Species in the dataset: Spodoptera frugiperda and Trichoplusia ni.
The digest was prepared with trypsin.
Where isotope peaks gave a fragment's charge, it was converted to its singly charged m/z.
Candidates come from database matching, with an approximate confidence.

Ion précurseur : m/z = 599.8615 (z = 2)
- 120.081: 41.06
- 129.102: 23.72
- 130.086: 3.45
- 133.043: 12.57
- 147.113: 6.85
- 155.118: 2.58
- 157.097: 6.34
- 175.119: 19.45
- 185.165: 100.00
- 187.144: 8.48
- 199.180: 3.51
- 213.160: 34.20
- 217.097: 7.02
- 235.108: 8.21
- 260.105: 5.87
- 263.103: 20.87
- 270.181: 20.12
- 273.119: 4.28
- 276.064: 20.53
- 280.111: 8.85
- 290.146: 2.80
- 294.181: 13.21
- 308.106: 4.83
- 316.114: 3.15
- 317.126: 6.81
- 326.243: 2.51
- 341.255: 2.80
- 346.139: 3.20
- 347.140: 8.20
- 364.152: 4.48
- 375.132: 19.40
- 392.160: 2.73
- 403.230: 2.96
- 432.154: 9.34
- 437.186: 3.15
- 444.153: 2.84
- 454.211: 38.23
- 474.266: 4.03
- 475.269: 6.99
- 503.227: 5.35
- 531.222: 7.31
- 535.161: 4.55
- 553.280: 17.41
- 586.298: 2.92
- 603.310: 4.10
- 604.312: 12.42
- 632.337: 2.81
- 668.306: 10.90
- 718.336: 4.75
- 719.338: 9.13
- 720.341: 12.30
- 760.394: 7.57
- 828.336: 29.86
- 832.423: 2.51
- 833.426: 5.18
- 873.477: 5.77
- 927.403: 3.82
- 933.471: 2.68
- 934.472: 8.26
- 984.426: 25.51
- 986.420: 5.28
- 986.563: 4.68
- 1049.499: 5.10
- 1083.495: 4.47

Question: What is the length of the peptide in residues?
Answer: Its length is 10 residues.

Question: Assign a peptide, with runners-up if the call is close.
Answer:
1. VILIQEQLSR: near certain

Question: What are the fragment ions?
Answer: 175.119 = y1; 185.165 = a2; 213.160 = b2; 326.243 = b3; 632.337 = y5; 760.394 = y6; 873.477 = y7; 986.563 = y8

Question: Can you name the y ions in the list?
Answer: y1, y5, y6, y7 and y8.